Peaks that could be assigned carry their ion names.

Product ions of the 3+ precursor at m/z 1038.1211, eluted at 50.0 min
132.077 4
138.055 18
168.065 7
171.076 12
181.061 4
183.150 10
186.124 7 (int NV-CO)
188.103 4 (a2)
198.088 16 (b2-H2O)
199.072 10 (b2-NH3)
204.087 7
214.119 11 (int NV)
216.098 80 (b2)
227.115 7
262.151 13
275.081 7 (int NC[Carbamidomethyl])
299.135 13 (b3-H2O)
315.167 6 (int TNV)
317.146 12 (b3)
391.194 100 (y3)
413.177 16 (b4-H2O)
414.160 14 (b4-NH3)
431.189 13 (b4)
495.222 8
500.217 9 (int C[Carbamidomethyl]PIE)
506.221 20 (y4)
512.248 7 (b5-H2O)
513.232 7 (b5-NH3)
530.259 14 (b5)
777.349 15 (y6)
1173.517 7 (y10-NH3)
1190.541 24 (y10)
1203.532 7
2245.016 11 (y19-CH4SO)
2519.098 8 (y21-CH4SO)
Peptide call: TNTNVNC[Carbamidomethyl]PIEC[Carbamidomethyl]FM[Oxidation]PLDVQADRDDSRE (strong, 90%)
Mods: carbamidomethylation on C7, carbamidomethylation on C11 and oxidation on M13
Formula: C125H198N38O49S3
Theoretical neutral mass: 3111.3332 Da
Share of listed intensity explained: 82%
Backbone bonds with an ion: 8 of 25
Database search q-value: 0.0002
Protein's organism: Equus caballus
Neutral mass: 3111.341 Da
Stretches of unproven order: T1-N2, N6-D16, V17-D20, R21-D22, S24-E26

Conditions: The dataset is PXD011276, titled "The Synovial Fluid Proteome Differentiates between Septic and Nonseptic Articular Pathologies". In terms of species, the sample is from Equus caballus. Sample conditions: material: synovial fluid; health: osteochondrosis; extract: ProteoMiner low-abundance protein enrichment, on-bead tryptic digest. Proteolysis was carried out with trypsin. Instrument | Q Exactive.